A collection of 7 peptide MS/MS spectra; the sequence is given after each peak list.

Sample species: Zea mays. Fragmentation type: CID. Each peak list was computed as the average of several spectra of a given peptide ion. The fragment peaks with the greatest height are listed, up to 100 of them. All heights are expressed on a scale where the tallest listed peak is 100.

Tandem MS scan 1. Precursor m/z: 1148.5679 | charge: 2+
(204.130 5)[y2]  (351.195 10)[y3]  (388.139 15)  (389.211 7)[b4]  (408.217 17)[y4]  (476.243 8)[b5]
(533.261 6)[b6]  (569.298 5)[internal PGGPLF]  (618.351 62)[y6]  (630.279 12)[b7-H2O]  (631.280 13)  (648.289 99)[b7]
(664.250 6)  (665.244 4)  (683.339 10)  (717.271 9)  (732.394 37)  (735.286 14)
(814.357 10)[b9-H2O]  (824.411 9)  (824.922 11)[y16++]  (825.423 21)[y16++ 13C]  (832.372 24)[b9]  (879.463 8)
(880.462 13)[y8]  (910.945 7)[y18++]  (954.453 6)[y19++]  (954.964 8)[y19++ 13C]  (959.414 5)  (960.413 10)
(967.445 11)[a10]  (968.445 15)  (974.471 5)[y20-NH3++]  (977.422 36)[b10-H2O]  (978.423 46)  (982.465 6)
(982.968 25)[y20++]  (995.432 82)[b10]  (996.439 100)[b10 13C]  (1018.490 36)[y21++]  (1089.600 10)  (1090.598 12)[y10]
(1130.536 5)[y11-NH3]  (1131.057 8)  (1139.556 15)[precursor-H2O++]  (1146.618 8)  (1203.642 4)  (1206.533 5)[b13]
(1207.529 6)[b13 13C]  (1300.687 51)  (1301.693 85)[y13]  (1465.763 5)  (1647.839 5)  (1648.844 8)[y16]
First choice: FLAGSGDPSYPGGPLFN[Deamidated]PLGFGK (99%)

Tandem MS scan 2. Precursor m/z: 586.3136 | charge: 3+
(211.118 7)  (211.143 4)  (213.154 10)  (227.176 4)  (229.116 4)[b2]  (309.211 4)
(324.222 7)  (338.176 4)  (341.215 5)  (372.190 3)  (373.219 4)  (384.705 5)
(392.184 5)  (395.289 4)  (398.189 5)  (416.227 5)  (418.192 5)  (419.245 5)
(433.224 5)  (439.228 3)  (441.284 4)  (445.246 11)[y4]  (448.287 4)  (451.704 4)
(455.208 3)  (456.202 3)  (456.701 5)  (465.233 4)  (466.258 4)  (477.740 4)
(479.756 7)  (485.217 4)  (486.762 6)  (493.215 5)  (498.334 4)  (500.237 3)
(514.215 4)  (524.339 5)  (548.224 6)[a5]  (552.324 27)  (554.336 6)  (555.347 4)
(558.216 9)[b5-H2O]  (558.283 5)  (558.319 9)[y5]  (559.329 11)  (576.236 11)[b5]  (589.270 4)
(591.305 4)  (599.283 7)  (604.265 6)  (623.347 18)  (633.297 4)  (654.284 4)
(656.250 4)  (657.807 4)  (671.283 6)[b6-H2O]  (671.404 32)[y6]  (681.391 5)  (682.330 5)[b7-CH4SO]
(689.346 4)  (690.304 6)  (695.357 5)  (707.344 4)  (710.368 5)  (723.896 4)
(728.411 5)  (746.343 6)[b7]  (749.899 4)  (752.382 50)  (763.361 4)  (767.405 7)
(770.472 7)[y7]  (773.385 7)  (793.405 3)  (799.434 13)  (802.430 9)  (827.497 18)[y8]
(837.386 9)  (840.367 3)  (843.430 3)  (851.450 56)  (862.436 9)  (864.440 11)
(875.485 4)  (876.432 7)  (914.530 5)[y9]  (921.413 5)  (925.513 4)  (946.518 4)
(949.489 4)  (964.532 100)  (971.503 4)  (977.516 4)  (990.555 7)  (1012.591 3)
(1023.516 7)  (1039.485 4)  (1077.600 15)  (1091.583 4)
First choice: EVM[Oxidation]EALGPSGVLINVGR (90%)

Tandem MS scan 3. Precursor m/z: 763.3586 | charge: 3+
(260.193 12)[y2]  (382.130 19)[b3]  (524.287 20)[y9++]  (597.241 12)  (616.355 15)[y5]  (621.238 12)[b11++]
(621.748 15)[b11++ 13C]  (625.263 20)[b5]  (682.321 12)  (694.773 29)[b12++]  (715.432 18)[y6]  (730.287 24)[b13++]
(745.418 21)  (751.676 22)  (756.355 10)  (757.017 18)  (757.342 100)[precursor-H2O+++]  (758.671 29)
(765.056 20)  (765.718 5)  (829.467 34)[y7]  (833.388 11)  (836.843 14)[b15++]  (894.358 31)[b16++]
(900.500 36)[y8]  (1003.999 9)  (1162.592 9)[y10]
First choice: EDHSRPGMSEDFANVDLQLK (99%)

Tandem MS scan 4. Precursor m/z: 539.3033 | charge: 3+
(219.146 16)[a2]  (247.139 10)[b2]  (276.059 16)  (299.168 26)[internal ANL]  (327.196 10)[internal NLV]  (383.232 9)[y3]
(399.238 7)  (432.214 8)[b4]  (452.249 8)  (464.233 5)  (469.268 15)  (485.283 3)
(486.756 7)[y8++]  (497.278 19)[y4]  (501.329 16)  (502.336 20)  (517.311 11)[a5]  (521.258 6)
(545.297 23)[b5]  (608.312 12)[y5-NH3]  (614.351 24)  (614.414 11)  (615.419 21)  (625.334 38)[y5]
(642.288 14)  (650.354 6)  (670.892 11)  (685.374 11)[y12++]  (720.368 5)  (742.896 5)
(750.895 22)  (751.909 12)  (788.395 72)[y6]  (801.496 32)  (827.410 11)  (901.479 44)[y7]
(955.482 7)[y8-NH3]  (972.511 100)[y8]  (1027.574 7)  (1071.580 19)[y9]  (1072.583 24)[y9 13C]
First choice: FVANLVALYQNHVK (99%)

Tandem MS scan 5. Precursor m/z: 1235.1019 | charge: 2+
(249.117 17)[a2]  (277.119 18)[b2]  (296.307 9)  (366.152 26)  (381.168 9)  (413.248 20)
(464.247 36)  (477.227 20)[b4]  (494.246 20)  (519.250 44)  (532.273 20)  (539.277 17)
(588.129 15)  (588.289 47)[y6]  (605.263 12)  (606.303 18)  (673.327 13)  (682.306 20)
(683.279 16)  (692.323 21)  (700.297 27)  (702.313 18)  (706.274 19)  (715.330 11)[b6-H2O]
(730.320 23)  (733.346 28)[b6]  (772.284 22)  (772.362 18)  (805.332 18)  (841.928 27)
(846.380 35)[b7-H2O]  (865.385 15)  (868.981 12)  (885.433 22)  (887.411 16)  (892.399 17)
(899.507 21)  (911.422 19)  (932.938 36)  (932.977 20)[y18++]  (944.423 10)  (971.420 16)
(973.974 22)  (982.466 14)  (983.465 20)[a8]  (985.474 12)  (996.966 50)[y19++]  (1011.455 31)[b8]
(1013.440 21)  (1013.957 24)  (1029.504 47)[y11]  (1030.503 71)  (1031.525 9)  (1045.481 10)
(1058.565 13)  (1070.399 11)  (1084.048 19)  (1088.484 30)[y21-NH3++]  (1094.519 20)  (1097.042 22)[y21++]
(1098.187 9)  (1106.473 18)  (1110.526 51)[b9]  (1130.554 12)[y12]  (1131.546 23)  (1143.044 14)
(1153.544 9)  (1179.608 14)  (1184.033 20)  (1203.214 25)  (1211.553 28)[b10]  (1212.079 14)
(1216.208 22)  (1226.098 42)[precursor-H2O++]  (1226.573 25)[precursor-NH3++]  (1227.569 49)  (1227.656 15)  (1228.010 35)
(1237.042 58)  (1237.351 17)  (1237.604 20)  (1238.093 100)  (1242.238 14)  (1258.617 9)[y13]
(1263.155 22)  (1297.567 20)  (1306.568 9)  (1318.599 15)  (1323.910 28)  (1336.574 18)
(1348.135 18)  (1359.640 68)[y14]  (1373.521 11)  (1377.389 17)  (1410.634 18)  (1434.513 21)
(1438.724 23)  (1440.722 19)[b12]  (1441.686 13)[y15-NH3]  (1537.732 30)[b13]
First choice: FESIQQMFVTQTPSSGIGPEASK (99%)

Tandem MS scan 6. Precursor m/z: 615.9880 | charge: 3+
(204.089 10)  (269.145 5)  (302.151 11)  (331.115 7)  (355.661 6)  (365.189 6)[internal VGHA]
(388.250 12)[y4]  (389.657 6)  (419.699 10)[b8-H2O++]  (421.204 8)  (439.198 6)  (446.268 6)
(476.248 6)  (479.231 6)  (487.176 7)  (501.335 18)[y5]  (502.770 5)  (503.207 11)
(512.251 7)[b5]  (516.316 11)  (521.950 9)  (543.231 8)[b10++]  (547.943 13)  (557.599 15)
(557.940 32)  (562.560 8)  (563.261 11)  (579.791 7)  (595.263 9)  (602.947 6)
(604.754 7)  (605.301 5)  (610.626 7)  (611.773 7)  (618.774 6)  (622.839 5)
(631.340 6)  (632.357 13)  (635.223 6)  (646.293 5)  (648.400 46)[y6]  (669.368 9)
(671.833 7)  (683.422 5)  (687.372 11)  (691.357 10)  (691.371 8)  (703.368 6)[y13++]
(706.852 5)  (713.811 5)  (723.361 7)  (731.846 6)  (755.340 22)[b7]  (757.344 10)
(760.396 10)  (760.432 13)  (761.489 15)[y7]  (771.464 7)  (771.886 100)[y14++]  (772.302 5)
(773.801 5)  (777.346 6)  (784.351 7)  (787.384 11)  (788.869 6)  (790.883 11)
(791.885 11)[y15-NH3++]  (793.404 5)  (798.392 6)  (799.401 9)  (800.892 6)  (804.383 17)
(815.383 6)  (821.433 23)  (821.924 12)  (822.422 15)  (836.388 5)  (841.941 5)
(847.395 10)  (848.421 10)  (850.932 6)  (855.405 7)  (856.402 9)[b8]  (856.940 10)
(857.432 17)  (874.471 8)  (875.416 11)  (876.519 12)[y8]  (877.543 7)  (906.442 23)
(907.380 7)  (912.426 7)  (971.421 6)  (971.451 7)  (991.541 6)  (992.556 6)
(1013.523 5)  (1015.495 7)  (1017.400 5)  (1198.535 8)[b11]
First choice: FVGHANETNDIFLVAAK (99%)

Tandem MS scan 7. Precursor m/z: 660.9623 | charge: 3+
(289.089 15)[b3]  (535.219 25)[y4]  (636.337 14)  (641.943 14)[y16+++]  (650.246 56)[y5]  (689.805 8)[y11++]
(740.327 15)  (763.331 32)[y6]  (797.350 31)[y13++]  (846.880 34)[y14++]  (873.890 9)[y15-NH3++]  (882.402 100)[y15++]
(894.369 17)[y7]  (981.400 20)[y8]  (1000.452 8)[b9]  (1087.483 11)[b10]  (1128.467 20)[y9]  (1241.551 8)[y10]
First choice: GC[Carbamidomethyl]AVNTHLFSMIDNMDR (99%)